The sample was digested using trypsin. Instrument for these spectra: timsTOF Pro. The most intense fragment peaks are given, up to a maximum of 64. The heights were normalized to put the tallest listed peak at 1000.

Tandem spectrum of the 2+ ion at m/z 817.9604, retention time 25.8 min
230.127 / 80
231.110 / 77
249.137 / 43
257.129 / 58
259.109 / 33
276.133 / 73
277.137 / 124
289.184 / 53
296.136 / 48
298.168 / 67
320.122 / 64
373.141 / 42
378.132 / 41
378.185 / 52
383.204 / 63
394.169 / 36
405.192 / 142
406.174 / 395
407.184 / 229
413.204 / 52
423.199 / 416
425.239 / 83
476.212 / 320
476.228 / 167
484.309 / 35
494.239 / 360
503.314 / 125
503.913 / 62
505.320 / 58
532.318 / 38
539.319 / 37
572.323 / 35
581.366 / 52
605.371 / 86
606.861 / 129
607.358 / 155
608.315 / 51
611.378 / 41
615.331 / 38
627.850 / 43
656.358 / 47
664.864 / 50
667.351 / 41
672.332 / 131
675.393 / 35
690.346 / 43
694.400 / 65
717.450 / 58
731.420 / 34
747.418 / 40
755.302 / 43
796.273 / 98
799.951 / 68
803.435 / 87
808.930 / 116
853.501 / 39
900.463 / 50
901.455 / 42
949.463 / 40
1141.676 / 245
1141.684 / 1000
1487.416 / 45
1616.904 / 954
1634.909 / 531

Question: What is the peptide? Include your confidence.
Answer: QFFAPVIDITTLAAK
Probability: 99%

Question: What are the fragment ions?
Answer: y11 (1141.684), precursor (1634.909), b3 (423.199), b3-NH3 (406.174), b4 (494.239), b4-H2O (476.228), y12(2+) 13C (607.358), b3-H2O (405.192), y12(2+) (606.861), y5 (503.314), b7 (803.435), internal PVID (425.239), b2 (276.133), y7 (717.450), y3 (289.184), b8-H2O (900.463), b8-NH3 (901.455), b2-NH3 (259.109)